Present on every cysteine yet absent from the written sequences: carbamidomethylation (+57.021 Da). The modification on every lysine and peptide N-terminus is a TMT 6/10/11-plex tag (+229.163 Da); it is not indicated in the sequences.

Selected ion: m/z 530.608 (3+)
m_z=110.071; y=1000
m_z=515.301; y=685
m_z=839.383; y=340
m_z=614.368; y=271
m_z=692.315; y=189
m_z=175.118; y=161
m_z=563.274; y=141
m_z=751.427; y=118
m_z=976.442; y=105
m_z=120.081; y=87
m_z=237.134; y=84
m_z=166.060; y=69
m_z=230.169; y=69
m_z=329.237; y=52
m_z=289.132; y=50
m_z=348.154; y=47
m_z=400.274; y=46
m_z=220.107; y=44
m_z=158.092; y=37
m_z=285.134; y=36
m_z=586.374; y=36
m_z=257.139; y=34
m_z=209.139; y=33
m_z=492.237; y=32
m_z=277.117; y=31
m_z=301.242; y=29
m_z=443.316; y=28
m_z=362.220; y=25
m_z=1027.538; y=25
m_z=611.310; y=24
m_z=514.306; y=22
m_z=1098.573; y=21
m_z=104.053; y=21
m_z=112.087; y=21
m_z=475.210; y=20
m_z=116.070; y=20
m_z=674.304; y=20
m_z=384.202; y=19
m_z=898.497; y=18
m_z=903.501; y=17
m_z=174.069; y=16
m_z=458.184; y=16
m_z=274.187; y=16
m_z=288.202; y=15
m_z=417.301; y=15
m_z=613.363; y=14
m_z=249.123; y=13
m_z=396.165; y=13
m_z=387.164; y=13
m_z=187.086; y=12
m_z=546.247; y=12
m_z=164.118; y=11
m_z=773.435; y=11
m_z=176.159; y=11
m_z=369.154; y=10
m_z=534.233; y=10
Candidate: VADVHFEAWMR
Confidence: very strong, 99%
Chemical formula: C70[13C]4H109N18[15N]O18S
Theoretical neutral mass: 1588.8023 Da
Share of listed intensity explained: 91%
Cleavages seen: 9 of 10
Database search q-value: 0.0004
Organism: Nematostella vectensis
Observed mass: 1588.802 Da
Order not shown by the fragments: W9-M10
Peak identities:
m_z=110.071; y=1000; assignment=immonium H
m_z=515.301; y=685; assignment=b3
m_z=839.383; y=340; assignment=y6
m_z=614.368; y=271; assignment=b4
m_z=692.315; y=189; assignment=y5
m_z=175.118; y=161; assignment=y1
m_z=563.274; y=141; assignment=y4
m_z=751.427; y=118; assignment=b5
m_z=976.442; y=105; assignment=y7
m_z=120.081; y=87; assignment=immonium F
m_z=237.134; y=84; assignment=int VH
m_z=166.060; y=69; assignment=n/a
m_z=230.169; y=69; assignment=cleaved tag
m_z=329.237; y=52; assignment=b1
m_z=289.132; y=50; assignment=y2-NH3
m_z=348.154; y=47; assignment=int FEA
m_z=400.274; y=46; assignment=b2
m_z=220.107; y=44; assignment=n/a
m_z=158.092; y=37; assignment=y1-NH3
m_z=285.134; y=36; assignment=int HF
m_z=586.374; y=36; assignment=a4
m_z=257.139; y=34; assignment=int HF-CO
m_z=209.139; y=33; assignment=int VH-CO
m_z=492.237; y=32; assignment=y3
m_z=277.117; y=31; assignment=int FE
m_z=301.242; y=29; assignment=a1
m_z=443.316; y=28; assignment=n/a
m_z=362.220; y=25; assignment=n/a
m_z=1027.538; y=25; assignment=b7
m_z=611.310; y=24; assignment=n/a
m_z=514.306; y=22; assignment=n/a
m_z=1098.573; y=21; assignment=b8
m_z=104.053; y=21; assignment=immonium M
m_z=112.087; y=21; assignment=immonium R-NH3
m_z=475.210; y=20; assignment=y3-NH3
m_z=116.070; y=20; assignment=n/a
m_z=674.304; y=20; assignment=y5-H2O
m_z=384.202; y=19; assignment=int VHF
m_z=898.497; y=18; assignment=b6
m_z=903.501; y=17; assignment=n/a
m_z=174.069; y=16; assignment=n/a
m_z=458.184; y=16; assignment=n/a
m_z=274.187; y=16; assignment=n/a
m_z=288.202; y=15; assignment=n/a
m_z=417.301; y=15; assignment=n/a
m_z=613.363; y=14; assignment=n/a
m_z=249.123; y=13; assignment=int FE-CO
m_z=396.165; y=13; assignment=n/a
m_z=387.164; y=13; assignment=int EAW
m_z=187.086; y=12; assignment=n/a
m_z=546.247; y=12; assignment=y4-NH3
m_z=164.118; y=11; assignment=n/a
m_z=773.435; y=11; assignment=n/a
m_z=176.159; y=11; assignment=n/a
m_z=369.154; y=10; assignment=int EAW-H2O
m_z=534.233; y=10; assignment=int FEAW

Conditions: The sample originates from Nematostella vectensis. Conditions of this sample: material: decellularized mesoglea (extracellular matrix). Proteins were proteolysed with trypsin. Data acquired on Q Exactive.